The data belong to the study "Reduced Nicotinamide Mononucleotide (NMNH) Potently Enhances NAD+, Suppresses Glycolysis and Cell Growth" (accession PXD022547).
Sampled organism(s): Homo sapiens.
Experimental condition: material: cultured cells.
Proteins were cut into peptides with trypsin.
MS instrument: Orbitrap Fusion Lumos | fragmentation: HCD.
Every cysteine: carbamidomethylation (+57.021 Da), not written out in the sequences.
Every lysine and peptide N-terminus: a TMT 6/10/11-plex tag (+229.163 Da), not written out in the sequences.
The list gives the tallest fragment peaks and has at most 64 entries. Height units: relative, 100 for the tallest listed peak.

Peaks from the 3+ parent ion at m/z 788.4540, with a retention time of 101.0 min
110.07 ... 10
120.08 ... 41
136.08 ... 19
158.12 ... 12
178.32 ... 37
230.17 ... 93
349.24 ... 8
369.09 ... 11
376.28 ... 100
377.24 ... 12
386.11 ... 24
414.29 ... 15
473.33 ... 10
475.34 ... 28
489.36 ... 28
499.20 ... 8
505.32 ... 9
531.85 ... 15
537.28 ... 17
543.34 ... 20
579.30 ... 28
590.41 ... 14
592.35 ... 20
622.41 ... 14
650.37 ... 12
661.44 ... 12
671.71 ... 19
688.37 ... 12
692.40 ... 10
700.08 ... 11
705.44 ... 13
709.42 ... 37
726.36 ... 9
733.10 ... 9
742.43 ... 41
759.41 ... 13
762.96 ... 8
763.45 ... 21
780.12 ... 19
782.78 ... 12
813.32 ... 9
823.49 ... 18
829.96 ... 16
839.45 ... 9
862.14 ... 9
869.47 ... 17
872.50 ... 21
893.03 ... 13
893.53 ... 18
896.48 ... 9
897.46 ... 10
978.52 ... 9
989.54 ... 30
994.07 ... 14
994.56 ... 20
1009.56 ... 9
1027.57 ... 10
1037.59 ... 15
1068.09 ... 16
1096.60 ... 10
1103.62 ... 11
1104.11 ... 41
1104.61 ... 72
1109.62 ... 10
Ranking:
1. FSDFLGLYEKLSEK - near certain
Modified residues: only the fixed ones | Molecular formula: C103[13C]12H178N19[15N]3O30 | Theoretical neutral mass: 2362.3393 Da | Share of listed intensity explained: 40% | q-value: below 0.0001 | Protein: Sorting nexin-1 (SNX1, Q13596) | Position in protein: 187-200 | Precursor neutral mass: 2362.340 Da
Fragment matches:
110.07 ... 10 [unknown]
120.08 ... 41 [imm(F)]
136.08 ... 19 [imm(Y)]
158.12 ... 12 [unknown]
178.32 ... 37 [unknown]
230.17 ... 93 [whole tag]
349.24 ... 8 [a1]
369.09 ... 11 [unknown]
376.28 ... 100 [y1]
377.24 ... 12 [b1]
386.11 ... 24 [unknown]
414.29 ... 15 [unknown]
473.33 ... 10 [unknown]
475.34 ... 28 [unknown]
489.36 ... 28 [unknown]
499.20 ... 8 [unknown]
505.32 ... 9 [y2]
531.85 ... 15 [y5++]
537.28 ... 17 [unknown]
543.34 ... 20 [unknown]
579.30 ... 28 [b3]
590.41 ... 14 [unknown]
592.35 ... 20 [y3]
622.41 ... 14 [unknown]
650.37 ... 12 [int YEK]
661.44 ... 12 [unknown]
671.71 ... 19 [unknown]
688.37 ... 12 [unknown]
692.40 ... 10 [unknown]
700.08 ... 11 [unknown]
705.44 ... 13 [y4]
709.42 ... 37 [unknown]
726.36 ... 9 [b4]
733.10 ... 9 [unknown]
742.43 ... 41 [unknown]
759.41 ... 13 [unknown]
762.96 ... 8 [y9++]
763.45 ... 21 [unknown]
780.12 ... 19 [unknown]
782.78 ... 12 [precursor-NH3+++]
813.32 ... 9 [unknown]
823.49 ... 18 [unknown]
829.96 ... 16 [b10++]
839.45 ... 9 [b5]
862.14 ... 9 [unknown]
869.47 ... 17 [unknown]
872.50 ... 21 [unknown]
893.03 ... 13 [y11++]
893.53 ... 18 [y11++ iso1]
896.48 ... 9 [b6]
897.46 ... 10 [unknown]
978.52 ... 9 [unknown]
989.54 ... 30 [unknown]
994.07 ... 14 [y13++]
994.56 ... 20 [b13++]
1009.56 ... 9 [b7]
1027.57 ... 10 [unknown]
1037.59 ... 15 [unknown]
1068.09 ... 16 [unknown]
1096.60 ... 10 [unknown]
1103.62 ... 11 [unknown]
1104.11 ... 41 [unknown]
1104.61 ... 72 [unknown]
1109.62 ... 10 [unknown]